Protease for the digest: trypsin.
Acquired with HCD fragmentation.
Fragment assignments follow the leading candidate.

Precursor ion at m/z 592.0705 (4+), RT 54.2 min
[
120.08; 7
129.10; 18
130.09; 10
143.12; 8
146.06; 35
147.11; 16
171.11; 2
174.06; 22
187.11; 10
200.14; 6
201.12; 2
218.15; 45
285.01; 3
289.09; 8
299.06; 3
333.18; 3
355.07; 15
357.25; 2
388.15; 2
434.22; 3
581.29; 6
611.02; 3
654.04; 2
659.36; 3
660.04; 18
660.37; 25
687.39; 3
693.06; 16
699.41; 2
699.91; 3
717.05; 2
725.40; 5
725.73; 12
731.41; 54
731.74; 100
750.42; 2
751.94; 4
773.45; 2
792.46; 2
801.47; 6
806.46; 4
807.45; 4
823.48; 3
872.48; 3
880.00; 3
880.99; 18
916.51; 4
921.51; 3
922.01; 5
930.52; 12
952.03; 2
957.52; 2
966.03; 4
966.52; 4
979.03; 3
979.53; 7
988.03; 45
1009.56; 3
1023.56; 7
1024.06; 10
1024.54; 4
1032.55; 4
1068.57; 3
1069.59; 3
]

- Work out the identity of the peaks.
  120.08 = imm. F, 129.10 = y1-H2O, 130.09 = y1-NH3, 146.06 = a1, 147.11 = y1, 174.06 = b1, 200.14 = y2-H2O, 201.12 = y2-NH3, 218.15 = y2, 289.09 = b2, 333.18 = y3, 388.15 = b3, 434.22 = y4, 581.29 = y5, 611.02 = y15^3, 660.04 = y16^3, 660.37 = y16^3+i, 693.06 = y17^3, 731.41 = y18^3, 731.74 = y18^3+i, 957.52 = b15-H2O^2, 966.52 = b15^2

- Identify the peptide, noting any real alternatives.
  1) [Acetyl]-MDVFLMIRRHKTTIFTDAK, 99%